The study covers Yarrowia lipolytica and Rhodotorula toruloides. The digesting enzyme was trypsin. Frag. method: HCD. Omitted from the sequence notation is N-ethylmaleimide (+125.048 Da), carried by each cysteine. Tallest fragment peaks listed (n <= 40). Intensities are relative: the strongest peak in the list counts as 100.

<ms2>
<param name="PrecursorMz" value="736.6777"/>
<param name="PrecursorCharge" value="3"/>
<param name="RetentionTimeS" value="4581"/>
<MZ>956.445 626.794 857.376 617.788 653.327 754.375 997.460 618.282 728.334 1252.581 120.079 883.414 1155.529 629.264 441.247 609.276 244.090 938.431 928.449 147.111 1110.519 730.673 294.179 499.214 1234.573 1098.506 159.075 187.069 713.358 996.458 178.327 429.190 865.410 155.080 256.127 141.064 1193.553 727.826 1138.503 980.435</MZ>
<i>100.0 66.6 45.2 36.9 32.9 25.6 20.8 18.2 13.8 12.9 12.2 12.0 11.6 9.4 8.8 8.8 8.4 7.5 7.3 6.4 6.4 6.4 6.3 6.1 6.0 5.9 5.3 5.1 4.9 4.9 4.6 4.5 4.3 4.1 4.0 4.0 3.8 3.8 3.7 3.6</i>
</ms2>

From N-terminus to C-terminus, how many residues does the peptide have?
The peptide has 19 residues.

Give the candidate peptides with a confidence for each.
DQTFHVEVPGTNETPDFFK 99%

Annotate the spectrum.
imm F (120.079); internal-GT-H2O (141.064); y1+ (147.111); internal-PG (155.080); internal-GT (159.075); b2+ (244.090); internal-PGT (256.127); y2+ (294.179); b7++ (429.190); y3+ (441.247); internal-PGTNE (499.214); y11-H2O++ (617.788); y11-NH3++ (618.282); y11++ (626.794); b5+ (629.264); y5+ (653.327); b13++ (727.826); b6+ (728.334); p-H2O+++ (730.673); y6+ (754.375); b7+ (857.376); y7-H2O+ (865.410); y7+ (883.414); a8+ (928.449); b8-H2O+ (938.431); b8+ (956.445); y8-NH3+ (980.435); y8+ (997.460); y9+ (1098.506); b10+ (1110.519); y10-NH3+ (1138.503); y10+ (1155.529); b11-H2O+ (1193.553); y11-H2O+ (1234.573); y11+ (1252.581)

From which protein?
Uncharacterized protein (FGENESH: predicted gene_11.324, A0A0K3CMQ6, Rhodotorula toruloides), residues 497 to 515; it is shared, with other genes numbering 1.

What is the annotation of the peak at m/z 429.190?
The signal at m/z 429.190 is annotated b7++: the first 7 residues (DQTFHVE), charge 2+.